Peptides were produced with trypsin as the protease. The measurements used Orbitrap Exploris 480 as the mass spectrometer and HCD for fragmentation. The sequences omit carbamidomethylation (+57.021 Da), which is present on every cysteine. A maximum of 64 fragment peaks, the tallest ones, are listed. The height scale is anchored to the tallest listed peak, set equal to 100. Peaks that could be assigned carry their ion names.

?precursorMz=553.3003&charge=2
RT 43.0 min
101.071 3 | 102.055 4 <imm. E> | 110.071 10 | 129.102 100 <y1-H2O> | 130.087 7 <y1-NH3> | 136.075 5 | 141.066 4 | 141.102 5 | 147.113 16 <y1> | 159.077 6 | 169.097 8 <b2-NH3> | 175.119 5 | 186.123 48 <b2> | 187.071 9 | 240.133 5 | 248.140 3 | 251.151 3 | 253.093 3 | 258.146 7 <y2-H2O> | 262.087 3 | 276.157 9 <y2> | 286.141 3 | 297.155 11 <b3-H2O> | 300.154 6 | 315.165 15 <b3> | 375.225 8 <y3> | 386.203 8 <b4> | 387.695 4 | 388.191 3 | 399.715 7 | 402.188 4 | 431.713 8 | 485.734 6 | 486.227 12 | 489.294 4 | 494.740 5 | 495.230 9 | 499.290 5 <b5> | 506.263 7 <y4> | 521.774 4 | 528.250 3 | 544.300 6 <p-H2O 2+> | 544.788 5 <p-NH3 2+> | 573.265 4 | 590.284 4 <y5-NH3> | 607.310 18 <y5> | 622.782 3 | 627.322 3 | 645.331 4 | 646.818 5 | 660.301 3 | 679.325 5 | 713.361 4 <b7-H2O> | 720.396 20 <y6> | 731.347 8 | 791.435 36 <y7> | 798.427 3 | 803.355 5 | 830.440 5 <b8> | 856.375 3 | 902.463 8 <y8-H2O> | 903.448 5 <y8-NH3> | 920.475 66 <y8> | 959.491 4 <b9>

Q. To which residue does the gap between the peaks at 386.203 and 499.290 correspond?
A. The distance between the peaks is 113.087, which fits the residue mass of leucine or isoleucine (L/I), 113.084.

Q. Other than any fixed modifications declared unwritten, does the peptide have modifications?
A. None to report.

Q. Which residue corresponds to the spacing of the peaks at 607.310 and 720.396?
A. The gap equals 113.086 and corresponds to leucine or isoleucine (L/I), which has a residue mass of 113.084.

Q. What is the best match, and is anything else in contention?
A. GKEALTMVEK, very high

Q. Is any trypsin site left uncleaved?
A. Uncut after K2; total 1.